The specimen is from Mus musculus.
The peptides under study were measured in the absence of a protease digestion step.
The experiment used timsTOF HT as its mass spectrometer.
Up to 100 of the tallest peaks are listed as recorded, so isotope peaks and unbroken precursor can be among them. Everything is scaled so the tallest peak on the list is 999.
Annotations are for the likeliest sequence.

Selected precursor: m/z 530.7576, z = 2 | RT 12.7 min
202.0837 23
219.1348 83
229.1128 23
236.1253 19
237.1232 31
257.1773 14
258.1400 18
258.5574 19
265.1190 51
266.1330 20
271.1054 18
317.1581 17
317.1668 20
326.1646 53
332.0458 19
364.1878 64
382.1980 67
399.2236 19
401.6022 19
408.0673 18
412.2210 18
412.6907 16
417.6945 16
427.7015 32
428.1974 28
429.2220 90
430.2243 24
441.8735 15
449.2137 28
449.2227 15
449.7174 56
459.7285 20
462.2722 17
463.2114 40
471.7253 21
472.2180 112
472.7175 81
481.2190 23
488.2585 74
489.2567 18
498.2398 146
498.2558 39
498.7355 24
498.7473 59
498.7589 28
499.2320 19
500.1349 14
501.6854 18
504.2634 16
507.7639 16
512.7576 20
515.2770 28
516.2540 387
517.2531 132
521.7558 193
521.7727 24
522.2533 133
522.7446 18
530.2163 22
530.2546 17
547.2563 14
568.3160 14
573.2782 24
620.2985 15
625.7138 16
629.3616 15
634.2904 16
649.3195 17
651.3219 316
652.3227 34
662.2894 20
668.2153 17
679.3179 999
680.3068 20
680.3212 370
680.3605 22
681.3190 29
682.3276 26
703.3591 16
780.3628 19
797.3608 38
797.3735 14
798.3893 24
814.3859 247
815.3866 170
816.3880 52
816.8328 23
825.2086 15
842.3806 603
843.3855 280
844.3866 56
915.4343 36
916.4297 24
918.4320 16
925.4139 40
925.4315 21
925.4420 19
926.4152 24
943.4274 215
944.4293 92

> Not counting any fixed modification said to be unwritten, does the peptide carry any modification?
Modifications to report: none.

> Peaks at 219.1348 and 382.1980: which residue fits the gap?
The observed gap, 163.0632, agrees with the residue mass of tyrosine (Y), 163.0633.

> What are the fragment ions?
y_2 (219.13); y_3 (382.20); b_4 (429.22); b_5 (516.25); b_6 (679.32); b_7 (842.38); b_8 (943.43); b_8^2+ (472.22); y_3-H2O (364.19); b_5-H2O (498.24); b_6-NH3 (662.29); b_7-H2O^2+ (412.69); b_8-H2O (925.41); b_8-H2O^2+ (463.21); a_5 (488.26); a_6 (651.32); a_7 (814.39); a_8 (915.43); precursor-H2O^2+ (521.76); int. YT-CO (237.12); int. YT (265.12); b_4 iso1 (430.22); b_8^2+ iso1 (472.72); b_5 iso1 (517.25); precursor-H2O^2+ iso1 (522.25); a_6 iso1 (652.32); b_6 iso1 (680.32); b_6 iso2 (681.32); a_7 iso1 (815.39); a_7 iso2 (816.39); b_7 iso1 (843.39); b_7 iso2 (844.39); a_8 iso1 (916.43); b_8-H2O iso1 (926.42); b_8 iso1 (944.43)

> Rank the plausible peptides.
RGSQSYYTV
Probability: 98%

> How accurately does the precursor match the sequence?
Theoretical m/z 530.7565; mass error +2.0 ppm.